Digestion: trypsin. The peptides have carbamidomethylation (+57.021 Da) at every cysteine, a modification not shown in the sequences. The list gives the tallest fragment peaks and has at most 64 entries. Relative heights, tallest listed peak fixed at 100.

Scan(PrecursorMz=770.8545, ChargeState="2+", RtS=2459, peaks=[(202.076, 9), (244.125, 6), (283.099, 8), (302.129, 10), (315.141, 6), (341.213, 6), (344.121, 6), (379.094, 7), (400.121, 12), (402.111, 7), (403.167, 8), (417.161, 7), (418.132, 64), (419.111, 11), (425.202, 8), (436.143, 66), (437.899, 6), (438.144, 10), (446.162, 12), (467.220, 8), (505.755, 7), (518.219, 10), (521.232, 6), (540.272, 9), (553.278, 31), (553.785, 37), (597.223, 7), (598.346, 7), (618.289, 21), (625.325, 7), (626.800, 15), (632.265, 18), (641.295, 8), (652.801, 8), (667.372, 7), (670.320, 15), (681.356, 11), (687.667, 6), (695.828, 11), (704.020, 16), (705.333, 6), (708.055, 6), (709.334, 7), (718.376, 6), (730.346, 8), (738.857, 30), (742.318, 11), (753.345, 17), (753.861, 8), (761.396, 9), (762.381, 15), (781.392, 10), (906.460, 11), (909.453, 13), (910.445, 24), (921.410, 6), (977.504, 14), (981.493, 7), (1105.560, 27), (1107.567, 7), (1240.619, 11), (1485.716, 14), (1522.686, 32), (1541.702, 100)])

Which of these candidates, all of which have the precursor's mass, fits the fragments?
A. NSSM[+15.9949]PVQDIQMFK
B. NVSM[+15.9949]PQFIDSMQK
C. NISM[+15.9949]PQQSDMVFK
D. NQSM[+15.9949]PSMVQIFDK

A, namely NSSM[+15.9949]PVQDIQMFK. For the b and y ions, the match counts are 8 for A, 0 for B, 1 for C and 0 for D.

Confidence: very strong
Explained peaks:
* 418.132 = b4-H2O
* 436.143 = b4
* 553.278 = y4
* 618.289 = y10-NH3^2
* 626.800 = y10^2
* 632.265 = b6
* 670.320 = y11^2
* 681.356 = int(PVQDIQ)
* 705.333 = y12-NH3^2
* 738.857 = precursor-CH4SO^2
* 742.318 = b7-H2O
* 781.392 = y6
* 909.453 = y7
* 1105.560 = y9